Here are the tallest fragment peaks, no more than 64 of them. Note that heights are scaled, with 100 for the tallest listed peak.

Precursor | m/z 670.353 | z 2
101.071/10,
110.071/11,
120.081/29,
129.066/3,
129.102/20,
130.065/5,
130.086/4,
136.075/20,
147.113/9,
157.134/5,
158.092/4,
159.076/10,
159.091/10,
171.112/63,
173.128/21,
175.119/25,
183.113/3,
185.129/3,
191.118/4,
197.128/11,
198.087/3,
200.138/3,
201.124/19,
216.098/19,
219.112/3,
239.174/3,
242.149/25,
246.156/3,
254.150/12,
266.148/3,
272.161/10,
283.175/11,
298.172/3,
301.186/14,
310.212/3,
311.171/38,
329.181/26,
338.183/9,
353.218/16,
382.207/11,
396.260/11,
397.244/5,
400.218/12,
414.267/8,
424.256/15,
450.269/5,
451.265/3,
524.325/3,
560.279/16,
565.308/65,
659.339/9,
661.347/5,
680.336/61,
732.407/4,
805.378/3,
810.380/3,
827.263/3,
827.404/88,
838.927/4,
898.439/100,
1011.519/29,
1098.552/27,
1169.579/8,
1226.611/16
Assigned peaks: int GA-CO (101.071) | imm. F (120.081) | int GA (129.066) | imm. Y (136.075) | int LA-CO (157.134) | y1-NH3 (158.092) | int AS (159.076) | b2 (171.112) | int SL-CO (173.128) | y1 (175.119) | int SL-H2O (183.113) | int LA (185.129) | int AF-CO (191.118) | int GAS-H2O (198.087) | int SL (201.124) | int GAS (216.098) | int AF (219.112) | b3 (242.149) | int ASL-H2O (254.150) | int ASL (272.161) | a4 (301.186) | b4-H2O (311.171) | b4 (329.181) | y2 (338.183) | b5-H2O (424.256) | y3 (451.265) | y4 (565.308) | precursor-H2O++ (661.347) | y5 (680.336) | y6-NH3 (810.380) | y6 (827.404) | y7 (898.439) | y8 (1011.519) | y9 (1098.552) | y10 (1169.579) | y11 (1226.611)
Top candidate: LGASLAFN(deam)NIYR - 95%
Molecular formula: C61H94N16O18
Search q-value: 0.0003
Protein match: DNA-dependent protein kinase catalytic subunit (PRKDC, P78527)
Residues: 1076-1087
Organism: Homo sapiens
Residues the ladder does not order: none

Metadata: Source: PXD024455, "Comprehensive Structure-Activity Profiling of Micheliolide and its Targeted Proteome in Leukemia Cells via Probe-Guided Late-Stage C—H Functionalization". The sample comes from Homo sapiens. The sample: strain: M9-ENL1; material: cell lysate; extract: neutravidin pull-down with biotinylated micheliolide probe. The enzyme used for digestion was trypsin. Spectra were recorded on Q Exactive Plus using HCD fragmentation.